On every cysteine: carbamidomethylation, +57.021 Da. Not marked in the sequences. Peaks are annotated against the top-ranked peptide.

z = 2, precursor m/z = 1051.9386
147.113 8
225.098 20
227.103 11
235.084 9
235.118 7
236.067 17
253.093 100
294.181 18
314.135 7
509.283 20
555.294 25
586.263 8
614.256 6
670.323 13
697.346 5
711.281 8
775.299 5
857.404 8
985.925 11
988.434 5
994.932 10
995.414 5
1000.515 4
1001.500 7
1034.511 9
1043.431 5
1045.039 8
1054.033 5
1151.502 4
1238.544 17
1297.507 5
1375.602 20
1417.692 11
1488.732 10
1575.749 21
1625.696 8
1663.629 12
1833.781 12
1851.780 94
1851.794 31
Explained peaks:
- y1, 147.113
- a2, 225.098
- b2-H2O, 235.084
- b2, 253.093
- y2, 294.181
- int. PES, 314.135
- y4, 555.294
- int. PESYH, 614.256
- y5, 670.323
- precursor-NH3 2+, 1043.431
ID: DHPESYHSYMWDNFFK (strong, 90%)
Modifications: none | Elemental formula: C98H123N23O28S | Calculated monoisotopic mass: 2101.8629 Da | Mass error: -0.1 ppm | Precursor neutral mass: 2101.863 Da

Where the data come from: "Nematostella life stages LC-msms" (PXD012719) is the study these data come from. The material is from Nematostella vectensis. The protease used was trypsin. Spectra were acquired on Q Exactive. Fragments with a clear isotope pattern were recalculated as singly charged ions.